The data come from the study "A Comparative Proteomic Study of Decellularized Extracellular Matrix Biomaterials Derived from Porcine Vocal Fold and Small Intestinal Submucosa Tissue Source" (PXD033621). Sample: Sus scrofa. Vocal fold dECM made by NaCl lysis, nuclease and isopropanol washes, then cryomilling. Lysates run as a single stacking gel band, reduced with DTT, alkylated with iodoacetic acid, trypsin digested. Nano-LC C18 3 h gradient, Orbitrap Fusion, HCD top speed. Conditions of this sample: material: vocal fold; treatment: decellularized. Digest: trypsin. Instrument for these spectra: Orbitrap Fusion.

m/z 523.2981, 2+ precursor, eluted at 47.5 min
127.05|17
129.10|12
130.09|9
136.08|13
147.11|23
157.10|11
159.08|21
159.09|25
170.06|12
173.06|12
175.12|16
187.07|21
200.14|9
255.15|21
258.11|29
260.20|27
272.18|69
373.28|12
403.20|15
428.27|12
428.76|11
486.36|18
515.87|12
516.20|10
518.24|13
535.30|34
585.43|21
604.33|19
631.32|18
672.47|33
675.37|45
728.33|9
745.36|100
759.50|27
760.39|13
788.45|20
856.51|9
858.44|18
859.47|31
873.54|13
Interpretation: GDNSSVLIIK (99%)
Calculated monoisotopic mass: 1044.5815 Da | Error: +0.1 ppm | Bonds covered: 8 of 9 | Residues whose order the peaks leave open: G1-D2
Assignments:
* 672.47 = y6+
* 260.20 = y2+
* 759.50 = y7+
* 147.11 = y1+
* 585.43 = y5+
* 486.36 = y4+
* 873.54 = y8+
* 373.28 = y3+
* 129.10 = y1-H2O+
* 173.06 = b2+
* 428.27 = y8-H2O++
* 428.76 = y8-NH3++
* 856.51 = y8-NH3+
* 130.09 = y1-NH3+
Another precursor seems to contribute: WINLDNNR (2+), giving y1+ 175.12, y3+ 403.20, y5+ 631.32, y6+ 745.36, y7+ 858.44